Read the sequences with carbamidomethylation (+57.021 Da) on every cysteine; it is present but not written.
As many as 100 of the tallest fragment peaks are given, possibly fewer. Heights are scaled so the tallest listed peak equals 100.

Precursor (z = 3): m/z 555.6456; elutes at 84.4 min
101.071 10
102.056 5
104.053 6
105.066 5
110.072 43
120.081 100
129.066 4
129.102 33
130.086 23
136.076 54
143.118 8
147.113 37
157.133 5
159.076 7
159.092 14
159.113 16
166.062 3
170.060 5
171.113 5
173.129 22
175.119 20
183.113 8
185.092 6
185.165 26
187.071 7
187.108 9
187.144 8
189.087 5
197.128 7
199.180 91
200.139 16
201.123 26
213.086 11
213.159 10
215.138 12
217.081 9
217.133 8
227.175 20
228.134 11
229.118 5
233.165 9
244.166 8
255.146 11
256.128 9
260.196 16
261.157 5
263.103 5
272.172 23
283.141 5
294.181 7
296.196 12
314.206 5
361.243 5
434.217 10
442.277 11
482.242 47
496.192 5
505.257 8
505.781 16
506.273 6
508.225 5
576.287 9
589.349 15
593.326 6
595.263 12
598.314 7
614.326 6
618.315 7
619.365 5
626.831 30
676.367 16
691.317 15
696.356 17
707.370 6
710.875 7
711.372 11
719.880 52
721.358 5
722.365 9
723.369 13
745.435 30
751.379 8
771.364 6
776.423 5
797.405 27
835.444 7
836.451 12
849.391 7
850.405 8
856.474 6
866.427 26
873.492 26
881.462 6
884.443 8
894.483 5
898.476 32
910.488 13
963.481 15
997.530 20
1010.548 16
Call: LISVGGQHQGVFGLPR
Confidence: 0.99
Calculated monoisotopic mass: 1663.9158 Da
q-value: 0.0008
From protein: Palmitoyl-protein thioesterase 1 (PPT1, P50897)
Order not fixed by the main ion series: G5-Q7, G10-V11, G13-L14
Explained peaks:
imm. Q 101.071
imm. H 110.072
imm. F 120.081
y(1) 175.119
a(2) 199.180
b(2) 227.175
y(2)-17 255.146
y(2) 272.172
b(3)-18 296.196
b(3) 314.206
y(4) 442.277
y(9)^2 505.781
y(5) 589.349
y(12)-17^2 618.315
y(12)^2 626.831
y(13)^2 676.367
y(14)-18^2 710.875
y(14)-17^2 711.372
y(14)^2 719.880
y(7) 745.435
y(15)^2 776.423
y(8)-17 856.474
y(8) 873.492
y(9) 1010.548

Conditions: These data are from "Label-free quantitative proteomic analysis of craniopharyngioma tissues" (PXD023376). Sampled organism(s): Homo sapiens. Label-free proteomic comparison of the two craniopharyngioma subtypes, adamantinomatous (ACP) and papillary (PCP), using frozen tumor tissue. Six ACP and six PCP tumors were each analysed by single-run LC-MS/MS to find subtype-associated protein changes. Frozen tumor tissue digested with trypsin; label-free nanoLC-MS/MS on Ultimate 3000 RSLC with EASY-Spray C18 50 cm column coupled to Q Exactive Plus, data-dependent top-15 HCD acquisition. Sample details: material: tumor tissue; clinical group: adamantinomatous craniopharyngioma. Digestion was done with trypsin. Data were collected with HCD fragmentation on Q Exactive Plus.